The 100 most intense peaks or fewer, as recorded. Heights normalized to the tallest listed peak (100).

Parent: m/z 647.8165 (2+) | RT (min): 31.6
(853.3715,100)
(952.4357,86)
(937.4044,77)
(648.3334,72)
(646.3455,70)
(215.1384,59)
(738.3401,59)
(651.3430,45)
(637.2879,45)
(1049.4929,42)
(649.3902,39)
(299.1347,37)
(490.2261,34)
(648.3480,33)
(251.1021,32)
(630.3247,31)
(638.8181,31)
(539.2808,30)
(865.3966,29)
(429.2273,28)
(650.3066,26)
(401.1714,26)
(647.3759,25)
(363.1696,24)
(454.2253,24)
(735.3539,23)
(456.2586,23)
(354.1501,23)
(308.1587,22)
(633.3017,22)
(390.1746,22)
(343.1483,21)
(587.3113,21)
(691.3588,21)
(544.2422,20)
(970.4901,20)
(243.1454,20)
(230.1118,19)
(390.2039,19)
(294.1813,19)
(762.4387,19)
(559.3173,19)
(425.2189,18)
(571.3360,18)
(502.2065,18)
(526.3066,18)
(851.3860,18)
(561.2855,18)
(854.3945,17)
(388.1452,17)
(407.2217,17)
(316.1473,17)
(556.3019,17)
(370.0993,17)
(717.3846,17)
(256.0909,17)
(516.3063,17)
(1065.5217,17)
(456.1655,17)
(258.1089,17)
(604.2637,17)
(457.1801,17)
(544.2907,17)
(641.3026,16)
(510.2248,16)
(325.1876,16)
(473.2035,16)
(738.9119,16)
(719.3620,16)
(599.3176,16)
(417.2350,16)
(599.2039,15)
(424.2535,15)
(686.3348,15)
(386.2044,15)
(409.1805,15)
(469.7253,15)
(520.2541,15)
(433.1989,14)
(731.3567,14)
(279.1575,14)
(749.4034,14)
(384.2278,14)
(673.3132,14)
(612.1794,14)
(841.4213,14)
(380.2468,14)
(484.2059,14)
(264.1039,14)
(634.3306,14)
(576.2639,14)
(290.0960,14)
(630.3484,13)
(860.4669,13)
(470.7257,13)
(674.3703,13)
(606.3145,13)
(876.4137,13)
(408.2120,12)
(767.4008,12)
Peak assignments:
mz,ion
490.2261,y4
637.2879,y5 +F
738.3401,y6 +T
853.3715,y7 +D
952.4357,y8 +V
1065.5217,y9 +I
230.1118,b2 +QT
473.2035,y4-NH3
325.1876,b3-H2O
424.2535,b4-H2O
539.2808,b5-H2O
638.8181,precursor-H2O 2+
316.1473,internal-VDT
Possible identities: {"QTIVDTFNNDK": "99%"}
PTMs: none
Precursor mass error: -1.3 ppm
Share of listed intensity explained: 21%
Measured neutral mass: 1293.618 Da

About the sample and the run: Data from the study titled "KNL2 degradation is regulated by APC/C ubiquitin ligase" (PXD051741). The origin of the sample is Arabidopsis thaliana. Sample conditions: extract: IgG bead affinity purification, in-gel tryptic digest. Proteolysis: trypsin. Instrument used: maXis.